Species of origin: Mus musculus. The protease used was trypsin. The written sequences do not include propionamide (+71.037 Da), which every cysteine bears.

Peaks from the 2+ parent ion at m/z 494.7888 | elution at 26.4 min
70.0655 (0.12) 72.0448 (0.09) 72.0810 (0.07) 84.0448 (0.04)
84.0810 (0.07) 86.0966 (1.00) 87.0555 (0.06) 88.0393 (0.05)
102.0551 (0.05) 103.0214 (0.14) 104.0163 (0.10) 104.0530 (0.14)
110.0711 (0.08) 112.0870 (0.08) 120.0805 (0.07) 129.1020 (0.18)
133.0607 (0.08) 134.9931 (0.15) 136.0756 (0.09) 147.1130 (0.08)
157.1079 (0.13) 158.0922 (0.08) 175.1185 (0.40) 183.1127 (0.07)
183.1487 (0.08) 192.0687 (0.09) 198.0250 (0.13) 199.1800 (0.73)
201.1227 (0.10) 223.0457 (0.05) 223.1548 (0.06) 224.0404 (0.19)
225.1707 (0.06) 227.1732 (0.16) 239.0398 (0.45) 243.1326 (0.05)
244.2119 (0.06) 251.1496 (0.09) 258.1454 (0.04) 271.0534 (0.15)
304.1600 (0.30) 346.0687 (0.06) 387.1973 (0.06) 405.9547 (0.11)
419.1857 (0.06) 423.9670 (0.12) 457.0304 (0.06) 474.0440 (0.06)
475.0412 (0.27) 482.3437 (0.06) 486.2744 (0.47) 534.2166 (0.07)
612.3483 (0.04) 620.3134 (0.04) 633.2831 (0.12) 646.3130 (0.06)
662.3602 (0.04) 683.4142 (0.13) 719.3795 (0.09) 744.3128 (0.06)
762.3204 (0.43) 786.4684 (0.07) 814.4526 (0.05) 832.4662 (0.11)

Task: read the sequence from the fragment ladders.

The precursor appears at m/z 494.7888 with charge 2+; its neutral mass is 987.563 Da.

For the y series, read from the C-terminus and start from water plus a proton (19.018):
y1 175.1185: +156.1007 = R
y ion 620.3134: +445.1949 = an open gap
y ion 719.3795: +99.0661 = V
y ion 832.4662: +113.0867 = L/I
The last y ion falls 156.10 short of MH+, which corresponds to R

b series, read from the N-terminus, beginning at a proton (1.007):
b ion 482.3437: +481.3364 = an open gap
b ion 683.4142: +201.0705 = tentatively N + S, order unknown
b ion 814.4526: +131.0384 = M
From the final b ion to the full peptide (MH+, water subtracted): 156.11 = R

Joining the ladders at b 482.3437 and y 620.3134: 113.08 = L/I

The steps fix RLVL[201.0705]MR, where a mass stands for residues that they leave open. Each L may be isoleucine.

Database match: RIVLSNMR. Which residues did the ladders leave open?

SN weighs 201.075, for the gap of 201.0705.
The peptide's calculated mass is 987.565 Da.

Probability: 0.99
Fragment matches: 175.1185 y1, 620.3134 y5, 719.3795 y6, 832.4662 y7, 482.3437 b4, 683.4142 b6, 814.4526 b7, 157.1079 y1-H2O, 158.0922 y1-NH3, 486.2744 p-NH3(2+), 72.0810 imm V, 86.0966 imm L/I, 87.0555 imm N, 104.0530 imm M, 112.0870 imm R-NH3